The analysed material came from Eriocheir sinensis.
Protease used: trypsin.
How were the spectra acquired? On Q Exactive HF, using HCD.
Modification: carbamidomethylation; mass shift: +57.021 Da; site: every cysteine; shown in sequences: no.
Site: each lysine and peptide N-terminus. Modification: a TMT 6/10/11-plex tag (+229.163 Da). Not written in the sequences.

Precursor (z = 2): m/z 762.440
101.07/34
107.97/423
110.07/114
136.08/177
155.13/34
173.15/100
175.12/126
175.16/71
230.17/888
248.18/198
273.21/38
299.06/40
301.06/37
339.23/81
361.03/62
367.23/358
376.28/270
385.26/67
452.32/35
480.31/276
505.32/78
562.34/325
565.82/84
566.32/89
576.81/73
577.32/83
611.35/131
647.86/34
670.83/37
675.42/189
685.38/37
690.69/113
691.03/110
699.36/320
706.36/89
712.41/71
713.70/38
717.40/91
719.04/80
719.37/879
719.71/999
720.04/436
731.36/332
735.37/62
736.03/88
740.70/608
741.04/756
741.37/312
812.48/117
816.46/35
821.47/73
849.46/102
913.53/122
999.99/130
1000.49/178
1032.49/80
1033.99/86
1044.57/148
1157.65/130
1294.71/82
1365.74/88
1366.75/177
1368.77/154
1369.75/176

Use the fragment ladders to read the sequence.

With m/z 762.440 and charge 2+, the precursor has a neutral mass of 1522.865 Da.

Stepping through the y ions from the C-terminus, beginning from water plus a proton (19.018):
y1 376.28: +357.26 = K(+229.16)
y2 505.32: +129.04 = E
y3 562.34: +57.02 = G
y4 675.42: +113.08 = L/I
y5 812.48: +137.06 = H
y6 913.53: +101.05 = T
y7 1044.57: +131.04 = M
y8 1157.65: +113.08 = L/I
MH+ exceeds the last y ion by 366.22, corresponding to H with the terminal +229.16

b series (read from the N-terminus; start 1.007, a proton):
b1 367.23: +366.22 = H with the terminal +229.16
b2 480.31: +113.08 = L/I
b3 611.35: +131.04 = M
b4 712.41: +101.06 = T
b5 849.46: +137.05 = H

Assigned peptide HLMTHLGEK, theoretical mass 1522.870 Da. The masses do not tell L from I, so that choice is not read from the ladders.

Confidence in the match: almost certain, 99%
Matched peaks: [(230.17, "cleaved tag"), (367.23, "b1"), (562.34, "y3"), (480.31, "b2"), (376.28, "y1"), (675.42, "y4"), (1044.57, "y7"), (611.35, "b3"), (1157.65, "y8"), (913.53, "y6"), (812.48, "y5"), (110.07, "imm(H)"), (849.46, "b5"), (339.23, "a1"), (505.32, "y2"), (821.47, "a5"), (712.41, "b4"), (452.32, "a2")]